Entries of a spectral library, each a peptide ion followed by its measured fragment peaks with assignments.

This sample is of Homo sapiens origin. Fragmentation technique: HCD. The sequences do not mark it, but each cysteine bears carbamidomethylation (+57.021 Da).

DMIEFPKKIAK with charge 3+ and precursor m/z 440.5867
110.071	3	?
114.283	2	?
120.082	37	F immonium
120.467	2	?
123.025	2	?
129.103	68	y1-H2O
130.087	14	y1-NH3
136.076	6	?
143.118	17	?
147.113	28	y1
153.066	5	?
159.059	3	?
171.077	100	?
175.120	7	?
194.686	3	?
199.109	4	?
200.140	7	y2-H2O
201.071	4	?
201.124	8	y2-NH3
206.917	3	?
215.140	26	int. IE-CO
217.138	7	int. MI-CO
217.342	3	?
218.150	8	y2
219.061	6	?
219.081	94	a2
222.321	2	?
226.155	21	int. PK
227.103	6	?
229.065	4	b2-H2O
231.113	7	?
243.135	53	int. IE
245.132	3	int. MI
247.076	24	b2
249.124	22	?
278.155	4	?
284.678	3	?
305.991	3	?
312.178	23	?
333.736	4	?
342.743	20	y6²⁺
405.796	4	?
407.272	6	?
407.775	14	?
411.215	6	?
416.278	43	y7²⁺
418.577	4	?
425.223	5	?
459.331	6	y4
462.789	7	?
471.793	33	y8-H2O²⁺
480.798	8	y8²⁺
481.299	8	y8²⁺ 13C
496.262	15	?
499.290	6	?
523.260	4	?
528.336	14	y9-H2O²⁺
537.342	56	y9²⁺
538.360	5	?
540.292	8	?
556.383	5	?
572.872	4	?
587.426	7	y5
595.332	7	?
618.357	4	?
633.359	4	?
666.474	5	?
684.480	56	y6
724.372	13	?
725.391	5	?
743.443	4	?
831.552	32	y7
849.151	4	?
927.572	6	?
960.591	5	y8
1347.788	5	?
Reliability: firm

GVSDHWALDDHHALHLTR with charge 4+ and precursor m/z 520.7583
110.072	60	H immonium
114.111	3	?
120.081	35	?
121.122	2	?
129.103	80	a2
130.065	4	?
130.087	6	?
136.076	4	?
138.066	3	?
147.076	2	?
147.113	9	?
156.077	3	?
157.097	10	b2
159.092	6	W immonium
167.056	3	?
169.134	4	?
175.119	12	y1
177.102	2	?
185.165	2	?
201.123	3	?
205.097	4	?
209.103	4	int. HA
210.026	4	?
223.156	9	int. LH-CO
234.099	8	?
251.150	13	int. LH
252.109	5	?
253.093	7	int. DH
260.115	6	?
263.659	6	y4²⁺
275.125	3	int. HH
276.167	5	y2
278.125	10	?
288.204	4	?
294.181	3	?
296.136	59	?
299.062	8	?
301.059	3	?
320.124	6	?
322.115	9	int. SDH-H2O
324.145	4	int. HW
328.855	5	y8³⁺
340.125	19	int. SDH
343.234	2	?
367.197	3	y9³⁺
381.225	11	?
389.251	14	y3
391.234	12	?
409.220	23	?
424.249	21	y7²⁺
441.746	14	?
460.258	2	?
468.222	3	?
478.266	3	?
480.268	7	?
481.247	8	?
482.240	2	?
486.235	3	int. WALD
492.778	20	y8²⁺
498.209	3	?
511.773	3	?
526.205	6	int. SDHW
526.310	14	y4
535.288	3	?
550.291	6	y9²⁺
566.261	3	?
567.299	5	?
574.626	9	y14³⁺
597.241	5	?
607.751	2	?
607.805	6	y10²⁺
614.331	6	?
632.341	100	?
635.976	5	b17³⁺
639.394	15	y5
641.979	16	y16³⁺
650.328	3	?
654.335	9	?
664.347	7	y11²⁺
679.855	3	?
689.302	2	?
690.864	3	y12-H2O²⁺
699.866	15	y12²⁺
710.431	25	y6
721.320	2	b13²⁺
738.319	3	?
745.424	19	?
753.333	4	b7
784.399	4	y13-NH3²⁺
792.905	16	y13²⁺
801.401	4	?
821.313	2	?
829.452	2	?
847.489	11	y7
875.378	2	?
882.484	2	?
915.442	2	?
940.381	4	?
1030.471	3	?
1077.438	2	?
Reliability: firm